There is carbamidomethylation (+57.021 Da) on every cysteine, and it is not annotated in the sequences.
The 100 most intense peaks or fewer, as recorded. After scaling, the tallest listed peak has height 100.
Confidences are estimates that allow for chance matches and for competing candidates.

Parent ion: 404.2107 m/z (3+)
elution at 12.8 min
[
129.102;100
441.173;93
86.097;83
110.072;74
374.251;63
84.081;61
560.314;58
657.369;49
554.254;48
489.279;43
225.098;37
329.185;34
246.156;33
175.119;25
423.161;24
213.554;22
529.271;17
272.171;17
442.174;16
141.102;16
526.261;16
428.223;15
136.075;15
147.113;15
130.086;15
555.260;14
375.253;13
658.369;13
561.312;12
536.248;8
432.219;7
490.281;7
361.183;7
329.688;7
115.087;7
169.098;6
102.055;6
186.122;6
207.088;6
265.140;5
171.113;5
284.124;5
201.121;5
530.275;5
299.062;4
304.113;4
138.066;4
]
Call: HSTDLPADARK (prob. 99%)
Elemental formula: C50H83N17O18; Monoisotopic mass: 1209.6102 Da; Precursor mass error: +0.1 ppm; Bonds covered: 7 of 10; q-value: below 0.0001; Protein's organism: Dreissena polymorpha; Observed mass: 1209.610 Da; Order taken from the database: H1-S2, T3-D4, A9-R10
Explained peaks: 147.113 is y1, 374.251 is y3, 489.279 is y4, 560.314 is y5, 657.369 is y6, 329.185 is y6²⁺, 225.098 is b2, 441.173 is b4, 554.254 is b5, 129.102 is y1-H2O, 130.086 is y1-NH3, 207.088 is b2-H2O, 423.161 is b4-H2O, 536.248 is b5-H2O, 526.261 is a5, 141.102 is internal PA-CO, 169.098 is internal PA, 284.124 is internal PAD, 304.113 is internal STD, 84.081 is immonium K-NH3, 86.097 is immonium L/I, 110.072 is immonium H, 329.688 is y6²⁺+i, 375.253 is y3+i, 442.174 is b4+i, 490.281 is y4+i, 555.260 is b5+i, 561.312 is y5+i, 658.369 is y6+i

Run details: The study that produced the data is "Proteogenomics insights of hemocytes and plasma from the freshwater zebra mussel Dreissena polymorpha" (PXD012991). The origin of the sample is Dreissena polymorpha. Digestion enzyme: trypsin. Instrument of acquisition: Q Exactive.